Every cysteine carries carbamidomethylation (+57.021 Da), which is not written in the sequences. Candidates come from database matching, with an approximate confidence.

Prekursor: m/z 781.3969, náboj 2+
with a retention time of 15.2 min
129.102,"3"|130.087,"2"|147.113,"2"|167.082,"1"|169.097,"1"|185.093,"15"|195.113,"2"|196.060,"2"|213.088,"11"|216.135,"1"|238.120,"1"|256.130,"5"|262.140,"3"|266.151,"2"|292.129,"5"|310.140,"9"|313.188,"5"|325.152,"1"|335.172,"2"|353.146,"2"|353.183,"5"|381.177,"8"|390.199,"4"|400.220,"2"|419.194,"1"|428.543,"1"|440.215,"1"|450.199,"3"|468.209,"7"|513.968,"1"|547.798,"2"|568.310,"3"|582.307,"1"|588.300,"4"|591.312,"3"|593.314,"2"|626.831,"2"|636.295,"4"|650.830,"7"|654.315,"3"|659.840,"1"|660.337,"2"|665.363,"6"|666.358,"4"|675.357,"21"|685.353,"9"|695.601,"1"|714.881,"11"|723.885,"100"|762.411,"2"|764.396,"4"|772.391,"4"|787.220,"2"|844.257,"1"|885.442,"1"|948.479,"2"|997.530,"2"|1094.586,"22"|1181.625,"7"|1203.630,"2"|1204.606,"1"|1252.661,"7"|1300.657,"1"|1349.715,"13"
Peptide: DPPASPSKPPPTGADK [0.99]
Mods: none
Mass error: +0.6 ppm
Cleavages seen: 11 of 15
Source protein: ATP synthase mitochondrial F1 complex assembly factor 1 (FUG_LOCUS472494, A0A2H3GNX0)
Organism: Gibberella zeae
Precursor neutral mass: 1560.779 Da
Peak labels: {"723.885": "y15 2+", "1094.586": "y11", "675.357": "y14 2+", "185.093": "a2", "1349.715": "y14", "714.881": "y15-H2O 2+", "213.088": "b2", "685.353": "y7", "310.140": "b3", "381.177": "b4", "1181.625": "y12", "468.209": "b5", "650.830": "b14 2+", "1252.661": "y13", "292.129": "b3-H2O", "313.188": "internal-PSK", "256.130": "internal-PAS", "353.183": "a4", "666.358": "y14-H2O 2+", "588.300": "y6", "764.396": "y8-H2O", "772.391": "p-H2O 2+", "390.199": "y4", "591.312": "y12 2+", "568.310": "internal-PASPSK", "262.140": "y2", "450.199": "b5-H2O", "129.102": "y1-H2O", "147.113": "y1", "400.220": "internal-SPSK", "547.798": "y11 2+", "266.151": "internal-PPA", "997.530": "y10", "130.087": "y1-NH3", "626.831": "y13 2+", "195.113": "internal-PP", "582.307": "y12-H2O 2+", "1300.657": "b14", "216.135": "internal-SK", "169.097": "internal-PA", "238.120": "internal-PAS-H2O", "440.215": "a5"}

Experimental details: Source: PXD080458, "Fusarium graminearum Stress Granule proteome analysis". Organism: Fusarium graminearum. Sample details: extract: stress granule-enriched fraction. Proteins were digested with trypsin. Analysis was carried out on Q Exactive.